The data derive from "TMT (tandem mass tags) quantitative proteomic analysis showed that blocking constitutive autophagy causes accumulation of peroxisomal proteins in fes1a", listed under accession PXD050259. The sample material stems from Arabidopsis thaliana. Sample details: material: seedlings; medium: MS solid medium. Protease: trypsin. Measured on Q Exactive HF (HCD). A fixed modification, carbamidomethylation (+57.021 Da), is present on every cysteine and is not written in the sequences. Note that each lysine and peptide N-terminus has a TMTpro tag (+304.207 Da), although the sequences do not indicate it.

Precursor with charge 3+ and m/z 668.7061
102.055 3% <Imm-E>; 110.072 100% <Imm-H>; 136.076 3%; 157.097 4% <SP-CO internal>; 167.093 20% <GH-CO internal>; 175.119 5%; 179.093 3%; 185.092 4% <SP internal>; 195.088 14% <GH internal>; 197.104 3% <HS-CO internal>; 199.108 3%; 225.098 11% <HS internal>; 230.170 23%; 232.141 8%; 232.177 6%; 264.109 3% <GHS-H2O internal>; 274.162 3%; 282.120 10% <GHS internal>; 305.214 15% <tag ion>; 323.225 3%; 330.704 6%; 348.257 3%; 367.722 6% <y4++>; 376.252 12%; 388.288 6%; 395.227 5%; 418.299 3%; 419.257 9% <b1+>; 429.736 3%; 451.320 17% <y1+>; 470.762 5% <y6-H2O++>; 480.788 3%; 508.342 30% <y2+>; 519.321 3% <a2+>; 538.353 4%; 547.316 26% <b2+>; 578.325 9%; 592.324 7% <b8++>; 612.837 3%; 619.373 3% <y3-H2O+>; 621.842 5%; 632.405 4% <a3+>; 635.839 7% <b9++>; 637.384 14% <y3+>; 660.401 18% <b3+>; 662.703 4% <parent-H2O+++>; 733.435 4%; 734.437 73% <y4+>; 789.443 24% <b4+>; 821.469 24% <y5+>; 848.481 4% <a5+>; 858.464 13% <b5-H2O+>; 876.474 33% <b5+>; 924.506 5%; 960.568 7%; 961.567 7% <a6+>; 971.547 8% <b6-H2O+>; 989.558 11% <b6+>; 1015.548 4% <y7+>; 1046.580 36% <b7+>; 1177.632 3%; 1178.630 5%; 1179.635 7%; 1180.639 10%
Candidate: NQLESIGHSPEGK
ID confidence: 99%
Mods: only the fixed ones; Formula: C74[13C]14H144N20[15N]4O28; Theoretical neutral mass: 2003.0933 Da; Share of listed intensity explained: 78%; Bond coverage: 12 of 12; Neutral mass: 2003.096 Da